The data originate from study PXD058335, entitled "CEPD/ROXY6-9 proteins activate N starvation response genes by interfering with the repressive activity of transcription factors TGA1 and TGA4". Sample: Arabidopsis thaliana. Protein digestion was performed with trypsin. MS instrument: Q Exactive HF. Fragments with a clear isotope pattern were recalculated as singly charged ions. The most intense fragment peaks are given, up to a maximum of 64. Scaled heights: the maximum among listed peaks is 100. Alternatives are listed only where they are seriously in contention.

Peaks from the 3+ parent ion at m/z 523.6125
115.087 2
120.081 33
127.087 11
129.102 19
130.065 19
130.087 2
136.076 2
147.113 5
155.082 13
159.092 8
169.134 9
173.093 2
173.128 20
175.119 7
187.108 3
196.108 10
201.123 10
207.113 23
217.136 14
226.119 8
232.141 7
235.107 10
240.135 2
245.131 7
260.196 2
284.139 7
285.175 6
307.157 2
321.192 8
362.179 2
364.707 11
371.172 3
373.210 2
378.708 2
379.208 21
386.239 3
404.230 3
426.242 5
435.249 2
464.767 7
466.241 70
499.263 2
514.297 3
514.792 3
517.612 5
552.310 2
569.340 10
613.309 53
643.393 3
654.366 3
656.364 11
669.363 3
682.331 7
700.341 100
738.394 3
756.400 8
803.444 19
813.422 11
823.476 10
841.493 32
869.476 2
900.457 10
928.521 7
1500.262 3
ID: (+27.99)-TKKPWSLSFSFGR
Conf.: leaning, 70%
Runners-up: TK(+27.99)KPWSLSFSFGR [doubtful, 15%]; none of these [doubtful, 15%]
The peaks do not settle the modification site.
Precursor neutral mass: 1567.816 Da
Assigned peaks for the leading candidate: 700.341 (y6), 466.241 (y4), 613.309 (y5), 120.081 (F immonium), 841.493 (a7), 207.113 (int SF-CO), 379.208 (y3), 173.128 (int SL-CO), 813.422 (y7), 201.123 (int SL), 235.107 (int SF), 900.457 (y8), 159.092 (W immonium), 756.400 (b6), 284.139 (int PW), 232.141 (y2), 682.331 (y6-H2O), 175.119 (y1), 517.612 (parent-H2O+++), 426.242 (b7-H2O++), 669.363 (b5), 738.394 (b6-H2O), 386.239 (b3), 371.172 (int PWS), 869.476 (b7), 240.135 (b2-H2O), 378.708 (b6++), 435.249 (b7++), 362.179 (y3-NH3), 499.263 (int KPWS), 307.157 (y5++)